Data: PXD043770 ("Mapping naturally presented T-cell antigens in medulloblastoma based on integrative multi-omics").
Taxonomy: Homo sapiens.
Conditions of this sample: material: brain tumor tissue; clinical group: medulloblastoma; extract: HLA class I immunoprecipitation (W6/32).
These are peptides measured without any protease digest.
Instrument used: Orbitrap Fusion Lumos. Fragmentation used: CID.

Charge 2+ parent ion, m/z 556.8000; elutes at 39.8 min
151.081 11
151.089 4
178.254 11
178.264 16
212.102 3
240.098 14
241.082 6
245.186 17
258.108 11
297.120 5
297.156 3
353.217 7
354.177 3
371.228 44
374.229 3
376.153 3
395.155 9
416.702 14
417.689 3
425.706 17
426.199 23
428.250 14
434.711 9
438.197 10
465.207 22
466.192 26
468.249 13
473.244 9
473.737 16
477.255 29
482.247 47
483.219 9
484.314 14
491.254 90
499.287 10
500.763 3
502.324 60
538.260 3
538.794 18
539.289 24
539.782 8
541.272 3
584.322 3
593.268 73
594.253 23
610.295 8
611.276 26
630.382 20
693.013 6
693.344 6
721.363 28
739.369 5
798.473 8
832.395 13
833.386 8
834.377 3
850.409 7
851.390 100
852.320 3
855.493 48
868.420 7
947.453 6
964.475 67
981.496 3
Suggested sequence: QEGPAQKELL, very strong
Formula: C48H81N13O17; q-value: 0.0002; From protein: RE1-silencing transcription factor (REST, Q13127); Protein positions: 658-667
Fragment assignments: {"b2-H2O": 240.098, "b2-NH3": 241.082, "y2": 245.186, "b2": 258.108, "b3-H2O": 297.120, "internal PAQ": 297.156, "internal KEL-H2O": 353.217, "internal GPAQ": 354.177, "internal KEL": 371.228, "y3": 374.229, "b4-NH3": 395.155, "b8-H2O++": 425.706, "b8-NH3++": 426.199, "y8++": 428.250, "b8++": 434.711, "b5-H2O": 465.207, "b5-NH3": 466.192, "b9-H2O++": 482.247, "b5": 483.219, "y4-H2O": 484.314, "b9++": 491.254, "internal QKEL": 499.287, "y4": 502.324, "b6-H2O": 593.268, "b6-NH3": 594.253, "b6": 611.276, "y5": 630.382, "b7-H2O": 721.363, "b7": 739.369, "y7": 798.473, "b8-H2O": 850.409, "b8-NH3": 851.390, "y8": 855.493, "b8": 868.420, "b9-NH3": 964.475, "b9": 981.496}